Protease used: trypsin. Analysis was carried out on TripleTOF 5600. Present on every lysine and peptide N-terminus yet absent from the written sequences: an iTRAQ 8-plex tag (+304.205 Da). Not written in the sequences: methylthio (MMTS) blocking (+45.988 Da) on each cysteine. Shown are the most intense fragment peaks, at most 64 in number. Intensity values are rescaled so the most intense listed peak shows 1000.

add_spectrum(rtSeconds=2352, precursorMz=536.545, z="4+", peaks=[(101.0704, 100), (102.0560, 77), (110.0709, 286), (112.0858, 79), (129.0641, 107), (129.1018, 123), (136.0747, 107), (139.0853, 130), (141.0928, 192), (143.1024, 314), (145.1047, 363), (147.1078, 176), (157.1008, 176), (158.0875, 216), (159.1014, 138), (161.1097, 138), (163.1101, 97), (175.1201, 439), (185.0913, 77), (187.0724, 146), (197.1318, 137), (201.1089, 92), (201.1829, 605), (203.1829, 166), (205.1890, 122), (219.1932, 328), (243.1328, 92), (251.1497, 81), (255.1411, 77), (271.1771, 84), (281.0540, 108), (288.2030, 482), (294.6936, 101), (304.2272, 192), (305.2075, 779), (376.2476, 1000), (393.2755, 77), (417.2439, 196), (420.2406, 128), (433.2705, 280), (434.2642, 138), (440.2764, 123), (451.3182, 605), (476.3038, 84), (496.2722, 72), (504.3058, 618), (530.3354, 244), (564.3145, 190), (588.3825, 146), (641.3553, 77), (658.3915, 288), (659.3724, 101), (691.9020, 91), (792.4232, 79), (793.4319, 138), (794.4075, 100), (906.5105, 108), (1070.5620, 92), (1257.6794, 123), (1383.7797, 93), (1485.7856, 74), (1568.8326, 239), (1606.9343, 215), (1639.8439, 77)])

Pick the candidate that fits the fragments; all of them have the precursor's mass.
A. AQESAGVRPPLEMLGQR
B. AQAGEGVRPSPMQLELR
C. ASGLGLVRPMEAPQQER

Which one? B, AQAGEGVRPSPMQLELR. b and y ions that find a matching peak: 4 for A, 12 for B and 2 for C.

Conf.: very strong
Peak labels: 101.0704 (Q immonium); 102.0560 (E immonium); 112.0858 (R-NH3 immonium); 175.1201 (y1+); 271.1771 (y2-NH3+); 288.2030 (y2+); 376.2476 (b1+); 417.2439 (y3+); 504.3058 (b2+); 530.3354 (y4+); 641.3553 (y5-NH3+); 658.3915 (y5+); 1070.5620 (y9+); 1257.6794 (b10+); 1485.7856 (b12+); 1568.8326 (y14+); 1639.8439 (y15+)